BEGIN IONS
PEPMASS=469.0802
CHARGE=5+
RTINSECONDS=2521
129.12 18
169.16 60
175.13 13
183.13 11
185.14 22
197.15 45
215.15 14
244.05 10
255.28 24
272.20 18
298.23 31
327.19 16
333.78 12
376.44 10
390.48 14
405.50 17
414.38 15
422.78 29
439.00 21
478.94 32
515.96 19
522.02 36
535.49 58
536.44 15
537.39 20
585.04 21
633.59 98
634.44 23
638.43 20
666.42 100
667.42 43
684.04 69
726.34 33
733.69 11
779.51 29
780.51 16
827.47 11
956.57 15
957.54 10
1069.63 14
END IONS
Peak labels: [(175.13, "y1 +R"), (272.20, "y2 +P"), (827.47, "y7"), (414.38, "y7(2+)"), (956.57, "y8 +E"), (478.94, "y8(2+)"), (1069.63, "y9 +I"), (535.49, "y9(2+)"), (585.04, "y10(2+) +V"), (633.59, "y11(2+) +P"), (422.78, "y11(3+)"), (684.04, "y12(2+) +T"), (733.69, "y13(2+) +V"), (522.02, "y14(3+) +P"), (327.19, "b3 +GLR"), (537.39, "b5 +PL"), (666.42, "b6 +E"), (333.78, "b6(2+)"), (779.51, "b7 +L"), (439.00, "b8(2+) +P"), (638.43, "a6"), (390.48, "b7(2+) or y10(3+)"), (667.42, "b6 13C"), (780.51, "b7 13C"), (957.54, "y8 13C")]
Candidate peptides:
  GLRPLELPVTPVIEQGNKKPR: high
Mods: none; From protein: Spindlin interactor and repressor of chromatin-binding protein (Spindoc, Q05AH6); Residues: 196-216

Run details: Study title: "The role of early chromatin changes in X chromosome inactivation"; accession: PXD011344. Sample from Mus musculus. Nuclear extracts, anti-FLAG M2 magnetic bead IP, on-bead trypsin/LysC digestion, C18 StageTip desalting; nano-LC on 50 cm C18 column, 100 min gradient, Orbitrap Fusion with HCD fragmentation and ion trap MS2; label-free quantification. For digestion, trypsin was used. Fragmentation was carried out by HCD, with Orbitrap Fusion as the instrument. Fragment m/z values are accurate only to about 0.5.